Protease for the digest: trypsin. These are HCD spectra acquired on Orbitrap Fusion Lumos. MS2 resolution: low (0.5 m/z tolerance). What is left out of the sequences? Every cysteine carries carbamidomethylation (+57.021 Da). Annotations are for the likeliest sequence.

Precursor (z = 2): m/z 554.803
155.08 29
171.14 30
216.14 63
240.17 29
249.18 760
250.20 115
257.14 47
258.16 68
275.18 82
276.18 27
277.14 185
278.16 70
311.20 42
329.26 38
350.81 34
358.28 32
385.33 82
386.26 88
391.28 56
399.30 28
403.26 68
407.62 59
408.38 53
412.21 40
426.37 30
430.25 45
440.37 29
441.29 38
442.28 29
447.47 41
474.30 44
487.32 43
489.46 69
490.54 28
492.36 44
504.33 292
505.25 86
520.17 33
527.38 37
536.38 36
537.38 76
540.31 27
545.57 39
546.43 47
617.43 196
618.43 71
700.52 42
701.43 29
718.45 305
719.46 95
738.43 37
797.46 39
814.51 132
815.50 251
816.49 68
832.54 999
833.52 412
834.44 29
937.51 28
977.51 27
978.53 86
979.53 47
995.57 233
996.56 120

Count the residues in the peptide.
9 residues long.

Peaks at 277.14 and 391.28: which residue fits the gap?
Spacing 114.14 -> asparagine (N), residue mass 114.04.

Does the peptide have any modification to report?
No, nothing to report.

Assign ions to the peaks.
y7	832.54
a2	249.18
y7 iso1	833.52
y6	718.45
y4	504.33
y7-NH3	815.50
y8	995.57
y5	617.43
b2	277.14
y7-H2O	814.51
y8 iso1	996.56
y6 iso1	719.46
y3-NH3	386.26
y8-NH3	978.53
y4 iso1	505.25
y2	275.18
y3-H2O	385.33
y5 iso1	618.43
y3	403.26
y2-NH3	258.16
b3	391.28
y8-NH3 iso1	979.53
b4-H2O	474.30
b4	492.36
y4-NH3	487.32
y6-H2O	700.52
y8-H2O	977.51

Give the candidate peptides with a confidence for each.
- LYNTLTQQK (99%)

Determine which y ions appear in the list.
y2, y3, y4, y5, y6, y7 and y8.

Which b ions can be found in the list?
b2, b3 and b4.

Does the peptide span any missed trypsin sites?
No site was missed.